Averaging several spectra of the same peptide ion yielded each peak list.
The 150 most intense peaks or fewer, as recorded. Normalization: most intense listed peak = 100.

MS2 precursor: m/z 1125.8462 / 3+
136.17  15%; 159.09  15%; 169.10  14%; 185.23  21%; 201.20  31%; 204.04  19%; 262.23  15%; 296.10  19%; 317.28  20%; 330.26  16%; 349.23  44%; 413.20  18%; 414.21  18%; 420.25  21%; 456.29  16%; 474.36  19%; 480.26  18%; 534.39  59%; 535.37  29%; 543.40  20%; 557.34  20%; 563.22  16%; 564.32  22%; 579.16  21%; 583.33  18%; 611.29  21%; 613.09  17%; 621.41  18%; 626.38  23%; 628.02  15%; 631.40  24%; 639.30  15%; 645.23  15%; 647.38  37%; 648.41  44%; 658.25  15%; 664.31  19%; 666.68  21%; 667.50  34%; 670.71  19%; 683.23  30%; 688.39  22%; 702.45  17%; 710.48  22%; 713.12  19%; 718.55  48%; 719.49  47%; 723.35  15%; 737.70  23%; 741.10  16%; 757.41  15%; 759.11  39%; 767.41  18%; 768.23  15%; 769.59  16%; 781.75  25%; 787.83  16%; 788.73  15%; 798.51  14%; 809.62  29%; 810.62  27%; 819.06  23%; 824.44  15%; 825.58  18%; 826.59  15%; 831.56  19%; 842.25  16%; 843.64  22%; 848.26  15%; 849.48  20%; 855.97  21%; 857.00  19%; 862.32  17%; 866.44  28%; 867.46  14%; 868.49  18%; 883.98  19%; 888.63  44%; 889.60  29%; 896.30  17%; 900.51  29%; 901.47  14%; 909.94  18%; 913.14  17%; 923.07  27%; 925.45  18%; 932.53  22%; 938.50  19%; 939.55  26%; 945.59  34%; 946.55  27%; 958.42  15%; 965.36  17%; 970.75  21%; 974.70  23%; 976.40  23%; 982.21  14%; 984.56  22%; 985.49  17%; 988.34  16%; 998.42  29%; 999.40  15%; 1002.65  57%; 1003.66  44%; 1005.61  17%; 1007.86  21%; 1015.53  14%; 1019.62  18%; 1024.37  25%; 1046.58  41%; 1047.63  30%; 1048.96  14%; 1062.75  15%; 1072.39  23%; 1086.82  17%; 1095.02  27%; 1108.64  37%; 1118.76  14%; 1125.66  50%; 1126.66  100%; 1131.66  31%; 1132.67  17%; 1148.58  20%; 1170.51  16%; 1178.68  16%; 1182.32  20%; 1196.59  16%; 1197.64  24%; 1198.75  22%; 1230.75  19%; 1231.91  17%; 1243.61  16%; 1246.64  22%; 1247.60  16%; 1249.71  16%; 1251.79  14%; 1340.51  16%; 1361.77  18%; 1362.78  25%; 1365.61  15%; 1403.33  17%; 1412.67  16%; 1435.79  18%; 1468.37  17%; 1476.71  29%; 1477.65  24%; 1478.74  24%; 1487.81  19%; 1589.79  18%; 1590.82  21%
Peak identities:
m/z 534.39: y5
m/z 1002.65: y11
m/z 718.55: y7
m/z 888.63: y9
m/z 349.23: y3
m/z 1003.66: y11 isotope
m/z 1046.58: y22(2+)
m/z 647.38: y6
m/z 945.59: y10
m/z 1131.66: y12
m/z 889.60: y9 isotope
m/z 809.62: b8
m/z 1476.71: y15
m/z 1197.64: b12
m/z 1477.65: y15 isotope
m/z 1246.64: y13
m/z 1198.75: b12 isotope
m/z 710.48: b7
m/z 420.25: y4
m/z 1590.82: y16 isotope
m/z 831.56: y8
m/z 1589.79: y16
m/z 1361.77: y14
m/z 1132.67: y12 isotope
m/z 1178.68: b24-18(2+)
m/z 1247.60: y13 isotope
m/z 1412.67: b15
m/z 262.23: y2
m/z 757.41: b16(2+)
Best hit: VSAVTDHVGMQ[Deamidated]ASGATTGDLDDDEGGGLALNASSR [good, 90%] / VSAVTDHVGMQASGATTGDLDDDEGGGLALN[Deamidated]ASSR [speculative, 5%]
Monoisotopic mass: 3374.5168 Da
Bonds covered: 21 of 34
Stretches of unproven order: V1-H7, G9-A12, G14-A15, T17-D19, S34-R35

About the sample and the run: The specimen is from Zea mays. How were the ions fragmented? By HCD. Fragment tolerance: 0.5 m/z.